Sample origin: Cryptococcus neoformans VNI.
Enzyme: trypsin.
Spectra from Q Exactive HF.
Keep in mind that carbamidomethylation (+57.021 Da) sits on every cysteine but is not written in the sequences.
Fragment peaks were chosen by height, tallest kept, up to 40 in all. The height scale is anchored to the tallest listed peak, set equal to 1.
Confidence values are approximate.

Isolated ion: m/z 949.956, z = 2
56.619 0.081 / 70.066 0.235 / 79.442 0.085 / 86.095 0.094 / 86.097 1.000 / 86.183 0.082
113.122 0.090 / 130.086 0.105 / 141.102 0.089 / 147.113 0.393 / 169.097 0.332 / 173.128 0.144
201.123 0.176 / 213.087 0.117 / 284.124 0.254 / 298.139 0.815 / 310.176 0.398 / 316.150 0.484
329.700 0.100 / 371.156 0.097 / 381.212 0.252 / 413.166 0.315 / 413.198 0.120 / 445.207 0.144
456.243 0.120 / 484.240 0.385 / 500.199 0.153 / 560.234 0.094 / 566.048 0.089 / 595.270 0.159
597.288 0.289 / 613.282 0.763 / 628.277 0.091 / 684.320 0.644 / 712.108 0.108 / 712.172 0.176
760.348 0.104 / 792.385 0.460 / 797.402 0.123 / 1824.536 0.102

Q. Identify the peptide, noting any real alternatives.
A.
#1 LSDPAEFNDLLSSEAYK | 99%

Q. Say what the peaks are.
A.
147.113,y1
310.176,y2
381.212,y3
597.288,y5
684.320,y6
797.402,y7
792.385,y14 2+
201.123,b2
316.150,b3
413.198,b4
484.240,b5
613.282,b6
760.348,b7
130.086,y1-NH3
298.139,b3-H2O
595.270,b6-H2O
173.128,a2
456.243,a5
141.102,internal-PA-CO
169.097,internal-PA
213.087,internal-DP
284.124,internal-DPA
371.156,internal-SDPA
413.166,internal-DPAE
445.207,internal-PAEF
70.066,Imm-P
86.097,Imm-L/I